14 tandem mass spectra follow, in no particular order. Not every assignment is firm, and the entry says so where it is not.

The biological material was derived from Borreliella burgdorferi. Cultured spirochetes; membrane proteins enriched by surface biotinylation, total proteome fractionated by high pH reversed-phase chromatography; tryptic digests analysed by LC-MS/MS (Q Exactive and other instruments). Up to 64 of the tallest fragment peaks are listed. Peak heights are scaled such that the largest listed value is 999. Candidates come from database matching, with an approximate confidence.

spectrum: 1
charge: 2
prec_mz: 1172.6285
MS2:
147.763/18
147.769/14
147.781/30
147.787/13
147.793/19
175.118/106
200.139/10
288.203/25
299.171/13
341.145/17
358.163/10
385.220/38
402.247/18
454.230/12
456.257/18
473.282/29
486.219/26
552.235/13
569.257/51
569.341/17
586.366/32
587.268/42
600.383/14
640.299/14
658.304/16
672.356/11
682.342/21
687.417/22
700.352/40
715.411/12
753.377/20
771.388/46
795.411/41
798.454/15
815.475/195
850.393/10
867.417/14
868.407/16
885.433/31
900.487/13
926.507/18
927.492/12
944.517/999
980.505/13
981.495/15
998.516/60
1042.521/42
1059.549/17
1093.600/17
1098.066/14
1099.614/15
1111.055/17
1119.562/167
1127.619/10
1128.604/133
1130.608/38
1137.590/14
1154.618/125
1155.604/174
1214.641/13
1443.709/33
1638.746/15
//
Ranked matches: unknown

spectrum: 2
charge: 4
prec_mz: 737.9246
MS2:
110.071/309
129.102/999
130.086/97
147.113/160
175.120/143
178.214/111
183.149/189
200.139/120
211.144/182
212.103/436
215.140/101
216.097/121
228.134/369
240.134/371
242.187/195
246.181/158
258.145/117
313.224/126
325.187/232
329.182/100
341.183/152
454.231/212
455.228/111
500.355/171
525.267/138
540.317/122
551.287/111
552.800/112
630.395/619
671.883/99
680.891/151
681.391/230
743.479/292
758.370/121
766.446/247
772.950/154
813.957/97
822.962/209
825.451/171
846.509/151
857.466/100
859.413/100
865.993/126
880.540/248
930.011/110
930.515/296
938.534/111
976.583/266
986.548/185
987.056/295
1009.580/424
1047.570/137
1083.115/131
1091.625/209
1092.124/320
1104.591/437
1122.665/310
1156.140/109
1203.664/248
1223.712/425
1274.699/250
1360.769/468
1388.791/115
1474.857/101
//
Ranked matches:
1) IKAPNIEPIIENAAIHTIEHIGATLLR selected as M+1 (0.90)
Backbone bonds with an ion: 15 of 26 | Stretches of unproven order: I1-K2, P4-I6, P8-I9, E11-A13, A14-I15, G22-L26
Peak labels:
630.395,y6
1360.769,y12
212.103,internal PN
1223.712,y11
1009.580,y9
228.134,internal NI
1092.124,y20++ M+1
1122.665,y10
110.071,H immonium
930.515,y17++ M+1
987.056,y18++ M+1
743.479,y7
976.583,b9
880.540,y8
766.446,b7
325.187,internal PNI
681.391,y12++ M+1
454.231,internal PNIE
1091.625,y20++
242.187,b2
183.149,internal PI-CO
986.548,y18++
211.144,internal PI
772.950,y14++
680.891,y12++
175.120,y1
1083.115,y20-NH3++
313.224,b3
200.139,internal KA
455.228,internal PNIE M+1
551.287,internal PNIEP
930.011,y17++
1156.140,y21++
215.140,internal TI
671.883,y12-H2O++

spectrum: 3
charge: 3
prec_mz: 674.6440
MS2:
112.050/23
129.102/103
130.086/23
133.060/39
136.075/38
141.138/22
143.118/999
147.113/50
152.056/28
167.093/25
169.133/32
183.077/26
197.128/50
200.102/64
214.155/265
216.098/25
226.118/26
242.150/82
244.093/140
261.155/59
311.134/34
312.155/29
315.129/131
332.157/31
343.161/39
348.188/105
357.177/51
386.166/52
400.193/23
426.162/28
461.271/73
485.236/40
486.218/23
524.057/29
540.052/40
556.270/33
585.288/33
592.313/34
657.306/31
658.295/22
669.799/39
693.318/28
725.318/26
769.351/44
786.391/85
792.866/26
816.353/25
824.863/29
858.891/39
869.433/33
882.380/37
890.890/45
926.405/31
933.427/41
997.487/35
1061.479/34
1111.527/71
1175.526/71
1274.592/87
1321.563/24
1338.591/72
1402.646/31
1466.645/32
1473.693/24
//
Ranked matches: no peptide assigned

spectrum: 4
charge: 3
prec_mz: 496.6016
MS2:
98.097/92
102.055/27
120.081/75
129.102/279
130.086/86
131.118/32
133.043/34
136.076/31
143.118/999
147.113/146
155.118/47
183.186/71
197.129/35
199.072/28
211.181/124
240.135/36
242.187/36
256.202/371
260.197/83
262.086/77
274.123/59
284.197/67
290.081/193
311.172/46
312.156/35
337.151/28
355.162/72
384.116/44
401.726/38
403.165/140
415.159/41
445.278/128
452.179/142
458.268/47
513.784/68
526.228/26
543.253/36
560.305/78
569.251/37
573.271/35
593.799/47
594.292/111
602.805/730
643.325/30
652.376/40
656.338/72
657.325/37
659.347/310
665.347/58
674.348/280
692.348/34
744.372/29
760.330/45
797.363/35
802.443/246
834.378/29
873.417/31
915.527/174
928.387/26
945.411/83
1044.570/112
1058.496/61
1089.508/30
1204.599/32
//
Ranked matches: no confident match

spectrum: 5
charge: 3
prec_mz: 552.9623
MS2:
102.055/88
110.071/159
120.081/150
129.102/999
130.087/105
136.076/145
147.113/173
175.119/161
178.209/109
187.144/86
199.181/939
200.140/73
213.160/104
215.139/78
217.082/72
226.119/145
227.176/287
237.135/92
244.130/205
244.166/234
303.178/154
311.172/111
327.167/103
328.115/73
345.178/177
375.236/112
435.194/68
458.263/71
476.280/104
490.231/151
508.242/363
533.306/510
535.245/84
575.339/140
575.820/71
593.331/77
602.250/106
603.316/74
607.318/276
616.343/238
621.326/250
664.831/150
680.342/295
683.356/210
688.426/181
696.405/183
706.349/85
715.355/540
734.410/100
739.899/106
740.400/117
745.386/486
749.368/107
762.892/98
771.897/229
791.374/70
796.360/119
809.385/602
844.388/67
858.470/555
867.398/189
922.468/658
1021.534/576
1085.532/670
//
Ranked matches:
1) ILTDKYIEM[Oxidation]GTSLR selected as M+1 (0.99)
Backbone bonds with an ion: 12 of 13 | Stretches of unproven order: S12-L13
Peak labels:
199.181,a2
1085.532,y9
922.468,y8
809.385,y7
1021.534,y9-CH4SO
858.470,y8-CH4SO
715.355,y12++
533.306,y5
745.386,y7-CH4SO
508.242,internal TDKY
680.342,y6
227.176,b2
607.318,y10++
616.343,y6-CH4SO
771.897,y13++
683.356,y12-CH4SO++
244.130,internal DK
345.178,internal TDK
175.119,y1
664.831,y11++
136.076,Y immonium
740.400,y13-CH4SO++ M+1
375.236,y3
739.899,y13-CH4SO++
476.280,y4
327.167,internal TDK-H2O
734.410,b6
762.892,y13-H2O++
102.055,E immonium
187.144,internal LT-CO
706.349,y12-H2O++
215.139,internal LT
217.082,internal TD
458.263,internal LTDK
791.374,y7-H2O

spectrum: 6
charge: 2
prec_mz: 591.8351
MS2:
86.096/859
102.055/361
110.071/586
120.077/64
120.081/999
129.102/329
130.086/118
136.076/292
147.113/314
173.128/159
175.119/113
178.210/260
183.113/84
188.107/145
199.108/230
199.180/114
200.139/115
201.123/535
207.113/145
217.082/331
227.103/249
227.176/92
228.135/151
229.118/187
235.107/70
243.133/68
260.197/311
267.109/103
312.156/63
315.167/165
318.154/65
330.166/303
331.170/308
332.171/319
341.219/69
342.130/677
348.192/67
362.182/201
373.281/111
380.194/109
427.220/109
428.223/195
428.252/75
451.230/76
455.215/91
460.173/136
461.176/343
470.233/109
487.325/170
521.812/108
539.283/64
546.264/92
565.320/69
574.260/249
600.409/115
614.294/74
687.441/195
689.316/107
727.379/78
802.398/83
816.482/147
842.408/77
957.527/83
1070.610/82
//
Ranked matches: none found

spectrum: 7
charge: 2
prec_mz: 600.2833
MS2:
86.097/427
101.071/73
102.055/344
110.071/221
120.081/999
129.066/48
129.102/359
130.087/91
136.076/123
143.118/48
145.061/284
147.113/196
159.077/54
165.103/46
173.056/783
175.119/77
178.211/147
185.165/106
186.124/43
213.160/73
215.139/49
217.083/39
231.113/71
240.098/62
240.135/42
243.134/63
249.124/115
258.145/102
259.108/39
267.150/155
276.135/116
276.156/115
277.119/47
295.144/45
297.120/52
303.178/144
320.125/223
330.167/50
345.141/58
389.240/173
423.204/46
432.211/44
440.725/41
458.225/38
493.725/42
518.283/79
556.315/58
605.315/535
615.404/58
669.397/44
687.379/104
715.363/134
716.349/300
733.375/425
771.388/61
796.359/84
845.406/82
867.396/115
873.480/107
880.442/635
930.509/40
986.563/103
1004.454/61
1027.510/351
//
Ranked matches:
1) [Acetyl]-EFFQSELEK selected as M+1 (0.90)
Backbone bonds with an ion: 8 of 8 | Stretches of unproven order: none
Peak labels:
120.081,F immonium
880.442,y7
605.315,y5
86.097,L/I immonium
733.375,y6
129.102,y1-H2O
1027.510,y8
102.055,E immonium
716.349,y6-NH3
147.113,y1
389.240,y3
267.150,internal FF-CO
715.363,y6-H2O
276.135,internal FQ
276.156,y2
258.145,y2-H2O
130.087,y1-NH3
518.283,y4
101.071,Q immonium
243.134,internal EL
345.141,internal QSE
330.167,internal SEL
215.139,internal EL-CO
423.204,internal FFQ
295.144,internal FF
432.211,y7-NH3++
440.725,y7++
217.083,internal SE
458.225,internal QSEL

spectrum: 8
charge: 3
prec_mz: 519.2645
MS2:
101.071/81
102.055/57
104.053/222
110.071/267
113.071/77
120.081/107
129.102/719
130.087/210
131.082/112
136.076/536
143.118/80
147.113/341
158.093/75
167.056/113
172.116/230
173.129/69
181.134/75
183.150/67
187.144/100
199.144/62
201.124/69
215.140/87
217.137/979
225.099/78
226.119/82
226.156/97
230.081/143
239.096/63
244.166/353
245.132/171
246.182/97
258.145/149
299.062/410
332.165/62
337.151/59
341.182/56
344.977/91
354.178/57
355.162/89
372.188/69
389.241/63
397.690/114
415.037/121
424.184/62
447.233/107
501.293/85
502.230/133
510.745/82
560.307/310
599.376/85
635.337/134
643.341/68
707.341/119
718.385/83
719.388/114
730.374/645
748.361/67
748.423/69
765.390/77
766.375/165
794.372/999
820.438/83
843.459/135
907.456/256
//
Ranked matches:
1) MQKIM[Oxidation]LSM[Oxidation]GQEVK selected as M+1 (0.95)
Backbone bonds with an ion: 6 of 12 | Stretches of unproven order: M1-M5, G9-E11
Peak labels:
794.372,y7
129.102,y1-H2O
730.374,y7-CH4SO
147.113,y1
560.307,y5
907.456,y8
104.053,M immonium
130.087,y1-NH3
843.459,y8-CH4SO
707.341,y6
397.690,y7++
246.182,y2
101.071,Q immonium
643.341,y6-CH4SO
102.055,E immonium

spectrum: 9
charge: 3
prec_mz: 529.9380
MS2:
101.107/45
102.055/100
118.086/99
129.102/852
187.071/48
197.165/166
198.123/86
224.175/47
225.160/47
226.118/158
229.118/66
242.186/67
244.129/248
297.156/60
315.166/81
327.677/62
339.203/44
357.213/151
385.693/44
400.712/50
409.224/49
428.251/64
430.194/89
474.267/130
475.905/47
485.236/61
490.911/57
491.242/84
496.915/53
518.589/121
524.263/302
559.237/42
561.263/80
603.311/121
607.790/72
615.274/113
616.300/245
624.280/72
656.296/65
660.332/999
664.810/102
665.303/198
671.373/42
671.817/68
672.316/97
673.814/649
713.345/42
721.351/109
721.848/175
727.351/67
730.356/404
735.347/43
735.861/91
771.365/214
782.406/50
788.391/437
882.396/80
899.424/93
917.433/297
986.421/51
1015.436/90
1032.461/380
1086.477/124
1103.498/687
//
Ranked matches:
1) KLN[Deamidated]HIEEFN[Deamidated]SNLK (0.90)
2) KLN[Deamidated]HIEEFNSN[Deamidated]LK (0.10)
The peaks do not settle the modification site.
Backbone bonds with an ion: 6 of 12 | Stretches of unproven order: H4-S10
Peak labels under the best match:
129.102,y1-H2O
673.814,y11++
730.356,y12++
524.263,prec-NH3+++
616.300,y10++
665.303,y11-NH3++
721.848,y12-NH3++
357.213,b3
721.351,b12++
664.810,b11++
102.055,E immonium
430.194,internal N[Deamidated]SNL
315.166,internal SNL
607.790,b10++
242.186,b2
656.296,b11-NH3++
297.156,internal SNL-H2O
225.160,b2-NH3
224.175,b2-H2O
101.107,a1
339.203,b3-H2O

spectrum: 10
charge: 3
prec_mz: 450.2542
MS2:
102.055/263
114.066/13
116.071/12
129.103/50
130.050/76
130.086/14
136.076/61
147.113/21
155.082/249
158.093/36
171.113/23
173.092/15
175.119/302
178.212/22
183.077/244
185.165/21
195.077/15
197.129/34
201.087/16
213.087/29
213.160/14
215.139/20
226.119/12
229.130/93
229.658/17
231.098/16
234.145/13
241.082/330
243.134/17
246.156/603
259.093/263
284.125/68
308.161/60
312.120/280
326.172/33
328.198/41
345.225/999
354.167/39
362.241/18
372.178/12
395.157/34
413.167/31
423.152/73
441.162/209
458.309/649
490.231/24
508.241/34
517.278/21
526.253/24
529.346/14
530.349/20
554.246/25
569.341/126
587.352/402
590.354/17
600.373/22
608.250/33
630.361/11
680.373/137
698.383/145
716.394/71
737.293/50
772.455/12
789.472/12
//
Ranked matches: unidentified

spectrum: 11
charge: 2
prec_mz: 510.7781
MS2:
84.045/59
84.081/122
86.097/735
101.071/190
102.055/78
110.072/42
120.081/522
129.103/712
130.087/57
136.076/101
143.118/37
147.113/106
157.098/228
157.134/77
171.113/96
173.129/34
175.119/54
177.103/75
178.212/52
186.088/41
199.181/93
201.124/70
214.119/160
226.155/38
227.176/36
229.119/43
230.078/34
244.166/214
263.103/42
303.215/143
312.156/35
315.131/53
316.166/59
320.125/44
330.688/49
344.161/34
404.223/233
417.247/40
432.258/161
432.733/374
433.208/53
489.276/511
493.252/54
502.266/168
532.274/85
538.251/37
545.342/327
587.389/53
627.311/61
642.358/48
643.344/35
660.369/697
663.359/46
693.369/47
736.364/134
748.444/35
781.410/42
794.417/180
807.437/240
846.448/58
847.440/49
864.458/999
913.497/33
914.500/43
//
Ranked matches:
1) [Acetyl]-LGFDIERK selected as M+1 (0.90)
Backbone bonds with an ion: 7 of 7 | Stretches of unproven order: none
Peak labels:
864.458,y7
86.097,L/I immonium
129.103,y1-H2O
660.369,y5
120.081,F immonium
432.733,y7++
545.342,y4
807.437,y6
404.223,y6++
432.258,y3
303.215,y2
84.081,K-NH3 immonium
147.113,y1
102.055,E immonium
201.124,internal DI-CO
84.045,E-H2O immonium
846.448,y7-H2O
130.087,y1-NH3
433.208,internal GFDI
330.688,y5++
847.440,y7-NH3
642.358,y5-H2O
320.125,internal GFD
229.119,internal DI
263.103,internal FD
643.344,y5-NH3

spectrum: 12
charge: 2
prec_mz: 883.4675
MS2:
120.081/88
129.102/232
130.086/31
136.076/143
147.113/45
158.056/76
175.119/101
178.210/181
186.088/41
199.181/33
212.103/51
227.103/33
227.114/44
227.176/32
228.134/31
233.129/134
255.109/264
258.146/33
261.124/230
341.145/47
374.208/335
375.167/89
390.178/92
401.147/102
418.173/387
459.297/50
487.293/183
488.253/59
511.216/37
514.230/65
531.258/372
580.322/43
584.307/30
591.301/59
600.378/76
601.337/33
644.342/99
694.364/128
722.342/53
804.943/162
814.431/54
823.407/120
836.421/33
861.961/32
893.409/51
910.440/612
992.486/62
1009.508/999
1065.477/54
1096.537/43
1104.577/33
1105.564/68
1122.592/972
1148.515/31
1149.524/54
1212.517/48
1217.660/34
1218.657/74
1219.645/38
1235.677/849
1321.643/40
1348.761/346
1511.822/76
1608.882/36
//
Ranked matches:
1) [Acetyl]-N[Deamidated]PYLLIVSENGYGKR (0.90)
Backbone bonds with an ion: 11 of 14 | Stretches of unproven order: G11-K14
Peak labels:
1009.508,y9
1122.592,y10
1235.677,y11
910.440,y8
1348.761,y12
374.208,internal PYL
261.124,internal PY
487.293,internal PYLL
804.943,y14++
136.076,Y immonium
233.129,internal PY-CO
694.364,y6
823.407,y7
175.119,y1
1511.822,y13
600.378,internal PYLLI
1218.657,y11-NH3
1105.564,y10-NH3
992.486,y9-NH3
893.409,y8-NH3
580.322,y5
1219.645,y11-NH3 M+1
1608.882,y14
1217.660,y11-H2O
199.181,internal LL-CO
1104.577,y10-H2O
227.103,a2
227.176,internal LL

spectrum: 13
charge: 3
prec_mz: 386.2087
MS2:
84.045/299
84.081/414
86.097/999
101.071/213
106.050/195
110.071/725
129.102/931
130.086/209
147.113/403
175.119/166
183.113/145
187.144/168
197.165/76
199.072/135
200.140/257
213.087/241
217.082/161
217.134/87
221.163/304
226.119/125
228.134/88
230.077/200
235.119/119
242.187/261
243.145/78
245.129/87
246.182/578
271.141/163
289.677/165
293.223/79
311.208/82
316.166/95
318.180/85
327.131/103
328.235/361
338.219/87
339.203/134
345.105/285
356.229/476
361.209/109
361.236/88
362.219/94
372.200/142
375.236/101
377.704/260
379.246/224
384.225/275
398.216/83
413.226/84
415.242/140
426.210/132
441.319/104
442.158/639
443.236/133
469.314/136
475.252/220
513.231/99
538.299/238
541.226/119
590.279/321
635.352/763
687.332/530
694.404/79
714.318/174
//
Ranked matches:
1) IKNIPDNDVK selected as M+1 (0.85)
Backbone bonds with an ion: 8 of 9 | Stretches of unproven order: I1-K2
Peak labels:
86.097,L/I immonium
129.102,y1-H2O
442.158,internal PDND
246.182,y2
687.332,y6
356.229,b3
84.081,K-NH3 immonium
147.113,y1
328.235,a3
590.279,y5
345.105,internal DND
242.187,b2
475.252,y4
130.086,y1-NH3
469.314,b4
339.203,b3-NH3
541.226,internal PDNDV
361.209,y3
441.319,a4
327.131,internal PDN
338.219,b3-H2O

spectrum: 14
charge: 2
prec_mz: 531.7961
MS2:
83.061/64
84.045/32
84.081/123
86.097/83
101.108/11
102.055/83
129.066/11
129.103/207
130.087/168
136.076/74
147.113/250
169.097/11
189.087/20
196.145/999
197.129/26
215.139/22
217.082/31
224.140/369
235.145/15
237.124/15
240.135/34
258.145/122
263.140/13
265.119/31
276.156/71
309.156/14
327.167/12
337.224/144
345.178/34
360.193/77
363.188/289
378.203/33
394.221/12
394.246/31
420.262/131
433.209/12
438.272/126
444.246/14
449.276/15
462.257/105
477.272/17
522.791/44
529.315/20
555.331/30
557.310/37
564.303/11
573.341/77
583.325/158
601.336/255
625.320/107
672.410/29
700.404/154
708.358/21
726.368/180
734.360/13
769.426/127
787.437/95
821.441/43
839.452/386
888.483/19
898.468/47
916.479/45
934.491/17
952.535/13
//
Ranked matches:
1) KNTKIN[Deamidated]SEK (0.50)
2) KN[Deamidated]TKINSEK (0.45)
The peaks do not settle the modification site.
Peak labels under the best match:
363.188,y3
147.113,y1
129.103,y1-H2O
130.087,y1-NH3
700.404,b6
769.426,b7-H2O
84.081,K-NH3 immonium
258.145,y2-H2O
787.437,b7
86.097,L/I immonium
102.055,E immonium
276.156,y2
898.468,b8-H2O
916.479,b8
522.791,prec-H2O++
345.178,y3-H2O
84.045,E-H2O immonium
672.410,a6
888.483,a8
934.491,y8
444.246,internal KIN[Deamidated]S
394.221,b7++
327.167,b3-NH3
101.108,a1